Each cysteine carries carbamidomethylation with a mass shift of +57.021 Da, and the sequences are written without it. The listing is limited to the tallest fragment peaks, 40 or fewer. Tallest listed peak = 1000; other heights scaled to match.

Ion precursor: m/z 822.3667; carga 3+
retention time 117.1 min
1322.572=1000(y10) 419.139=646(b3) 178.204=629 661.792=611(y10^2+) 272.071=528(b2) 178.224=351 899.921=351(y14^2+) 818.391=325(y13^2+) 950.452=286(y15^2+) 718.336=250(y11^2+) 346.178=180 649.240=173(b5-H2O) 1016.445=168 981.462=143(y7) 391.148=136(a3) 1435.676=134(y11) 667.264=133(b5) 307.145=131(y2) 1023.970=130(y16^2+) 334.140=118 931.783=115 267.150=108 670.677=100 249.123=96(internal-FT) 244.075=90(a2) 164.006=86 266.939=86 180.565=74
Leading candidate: CQ(-nh3)FFTYSLLPEDCKEEKCK
Estimated probability: 75%
Next best: other 25%
Observed mass: 2464.078 Da

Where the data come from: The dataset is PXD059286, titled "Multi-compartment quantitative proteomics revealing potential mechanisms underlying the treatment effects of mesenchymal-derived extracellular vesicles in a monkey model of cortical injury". Species of origin: Macaca mulatta. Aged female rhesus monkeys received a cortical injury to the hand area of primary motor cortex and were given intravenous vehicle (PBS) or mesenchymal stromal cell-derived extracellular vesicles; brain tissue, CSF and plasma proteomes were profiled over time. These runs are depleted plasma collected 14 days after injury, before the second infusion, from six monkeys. The enzyme used for digestion was trypsin. The spectra come from Orbitrap Fusion Lumos, and fragmentation was by HCD.